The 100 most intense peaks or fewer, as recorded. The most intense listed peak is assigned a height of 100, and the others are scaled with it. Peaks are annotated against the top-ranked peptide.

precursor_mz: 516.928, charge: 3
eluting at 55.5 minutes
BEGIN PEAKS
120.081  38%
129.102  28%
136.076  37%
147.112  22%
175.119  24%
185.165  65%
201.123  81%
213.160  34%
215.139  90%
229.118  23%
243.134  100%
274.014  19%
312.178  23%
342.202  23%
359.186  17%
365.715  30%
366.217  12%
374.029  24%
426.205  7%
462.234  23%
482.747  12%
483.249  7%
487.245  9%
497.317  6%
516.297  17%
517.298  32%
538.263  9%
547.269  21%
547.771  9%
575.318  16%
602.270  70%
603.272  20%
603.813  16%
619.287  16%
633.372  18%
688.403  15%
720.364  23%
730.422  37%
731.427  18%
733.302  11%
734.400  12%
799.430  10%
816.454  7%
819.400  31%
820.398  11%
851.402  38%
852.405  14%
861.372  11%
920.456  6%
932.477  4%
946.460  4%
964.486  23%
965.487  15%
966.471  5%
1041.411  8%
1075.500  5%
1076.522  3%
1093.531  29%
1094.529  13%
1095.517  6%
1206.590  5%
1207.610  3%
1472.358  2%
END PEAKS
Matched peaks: y1 +K (147.11), y3 +WE (462.23), y4 +L (575.32), y5 +L (688.40), y6 +Q (816.45), b3 +RAM (359.19), b4 +Q (487.25), b5 +D (602.27), b7 +MQ (861.37), y1-H2O (129.10), y6-NH3 (799.43), b5 isotope (603.27)
Best hit: RAMQDMQLLWEK
Estimated confidence: 99%
Modified residues: none | Chemical formula: C67H109N19O19S2 | Bond coverage: 8 of 11 | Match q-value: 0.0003 | Source protein: SURP and G-patch domain-containing protein 1 (Sugp1, Q8CH02) | Taxon: Mus musculus | Order not fixed by the main ion series: R1-M3, W10-E11

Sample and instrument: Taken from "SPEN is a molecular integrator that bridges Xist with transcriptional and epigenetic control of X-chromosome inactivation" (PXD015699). The biological source of the sample is Mus musculus. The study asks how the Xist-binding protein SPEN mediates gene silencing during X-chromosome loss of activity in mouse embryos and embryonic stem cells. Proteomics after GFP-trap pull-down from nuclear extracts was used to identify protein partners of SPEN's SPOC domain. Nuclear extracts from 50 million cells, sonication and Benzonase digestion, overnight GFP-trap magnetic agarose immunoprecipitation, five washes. Experimental condition: material: nuclear extract; extract: GFP-trap immunoprecipitate. Digestion of the proteins employed trypsin. Peptides were fragmented with HCD and the spectra were recorded on Q Exactive HF-X.